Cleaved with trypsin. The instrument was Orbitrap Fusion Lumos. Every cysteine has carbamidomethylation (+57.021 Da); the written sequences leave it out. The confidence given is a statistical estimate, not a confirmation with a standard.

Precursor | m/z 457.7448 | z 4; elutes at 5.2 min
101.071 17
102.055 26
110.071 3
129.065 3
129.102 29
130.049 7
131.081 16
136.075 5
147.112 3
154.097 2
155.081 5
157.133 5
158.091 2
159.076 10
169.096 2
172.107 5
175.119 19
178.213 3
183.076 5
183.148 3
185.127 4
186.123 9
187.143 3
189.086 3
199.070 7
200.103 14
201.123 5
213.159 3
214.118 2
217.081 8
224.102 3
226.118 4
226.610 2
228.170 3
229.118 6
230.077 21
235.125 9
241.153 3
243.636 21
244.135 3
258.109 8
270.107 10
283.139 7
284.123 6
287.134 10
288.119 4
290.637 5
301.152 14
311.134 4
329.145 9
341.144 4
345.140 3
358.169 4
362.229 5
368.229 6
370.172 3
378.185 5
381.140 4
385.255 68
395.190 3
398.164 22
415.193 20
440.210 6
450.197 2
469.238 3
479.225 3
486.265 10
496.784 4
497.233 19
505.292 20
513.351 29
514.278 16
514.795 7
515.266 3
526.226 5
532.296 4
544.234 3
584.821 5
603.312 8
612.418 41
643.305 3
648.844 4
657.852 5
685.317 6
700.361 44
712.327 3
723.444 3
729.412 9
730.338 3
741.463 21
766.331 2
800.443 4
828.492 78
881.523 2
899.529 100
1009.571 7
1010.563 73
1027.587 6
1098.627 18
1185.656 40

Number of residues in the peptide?
It has 17 residues.

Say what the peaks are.
175.119 = y1; 385.255 = y3; 513.351 = y4; 612.418 = y5; 741.463 = y6; 828.492 = y7; 899.529 = y8; 1027.587 = y9; 1098.627 = y10; 1185.656 = y11; 657.852 = y12^2; 186.123 = b2; 301.152 = b3; 415.193 = b4; 643.305 = b6; 730.338 = b7; 158.091 = y1-17; 368.229 = y3-17; 723.444 = y6-18; 362.229 = y6-18^2; 881.523 = y8-18; 1009.571 = y9-18; 1010.563 = y9-17; 505.292 = y9-18^2; 584.821 = y11-17^2; 648.844 = y12-18^2; 169.096 = b2-17; 283.139 = b3-18; 284.123 = b3-17; 398.164 = b4-17; 497.233 = b5-17; 712.327 = b7-18; 131.081 = int SA-28; 159.076 = int SA; 172.107 = int AQ-28; 189.086 = int ES-28; 199.070 = int ES-18; 200.103 = int AQ; 201.123 = int VE-28; 214.118 = int NV; 217.081 = int ES; 228.170 = int VK; 229.118 = int VE; 230.077 = int DN; 270.107 = int ESA-18; 287.134 = int SAQ; 288.119 = int ESA; 329.145 = int DNV; 358.169 = int KDN; 101.071 = Q immonium; 102.055 = E immonium

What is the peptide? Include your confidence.
GKDNVESAQASEVKPLR
ID confidence: near certain, 99%

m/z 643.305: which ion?
m/z 643.305 is identified as b6, representing the first 6 residues (GKDNVE), charge 1+.

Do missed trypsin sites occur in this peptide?
The number of missed sites is 1: after K2.

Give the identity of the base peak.
At m/z 899.529 the ion is y8, which denotes the last 8 residues (ASEVKPLR), charge 1+.

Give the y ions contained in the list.
y1, y3, y4, y5, y6, y7, y8, y9, y10, y11 and y12.